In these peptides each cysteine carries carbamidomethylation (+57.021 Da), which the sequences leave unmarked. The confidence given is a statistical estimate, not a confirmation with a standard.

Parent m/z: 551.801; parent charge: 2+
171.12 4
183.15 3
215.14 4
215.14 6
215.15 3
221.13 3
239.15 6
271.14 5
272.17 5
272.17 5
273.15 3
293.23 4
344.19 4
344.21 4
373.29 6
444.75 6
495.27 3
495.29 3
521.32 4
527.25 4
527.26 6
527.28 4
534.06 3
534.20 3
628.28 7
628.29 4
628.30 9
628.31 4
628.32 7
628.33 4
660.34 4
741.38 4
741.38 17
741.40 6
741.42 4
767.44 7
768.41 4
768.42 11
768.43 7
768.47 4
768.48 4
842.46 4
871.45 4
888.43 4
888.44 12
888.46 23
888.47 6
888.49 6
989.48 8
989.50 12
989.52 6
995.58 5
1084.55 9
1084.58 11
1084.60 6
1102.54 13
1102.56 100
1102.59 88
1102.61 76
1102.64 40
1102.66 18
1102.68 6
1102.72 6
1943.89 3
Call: LTFLTHENK
Est. probability: 90%
Lower-ranked matches: none found
PTMs: none; Molecular formula: C50H79N13O15; Share of listed intensity explained: 10%; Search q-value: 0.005; Precursor neutral mass: 1101.587 Da; Termini: one end was not made by the enzyme; Residues the ladder does not order: H6-K9
Annotation: 215.14 is b2, 527.26 is y4, 628.30 is y5, 741.38 is y6, 888.46 is y7, 989.50 is y8

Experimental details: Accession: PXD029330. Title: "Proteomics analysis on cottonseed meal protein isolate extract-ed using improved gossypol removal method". The sample was taken from Gossypium hirsutum. Recorded for this sample: material: cottonseed meal protein isolate; treatment: gossypol removal (phosphoric acid in ethanol). Cleaved with trypsin. The experiment used TripleTOF 6600 as its mass spectrometer.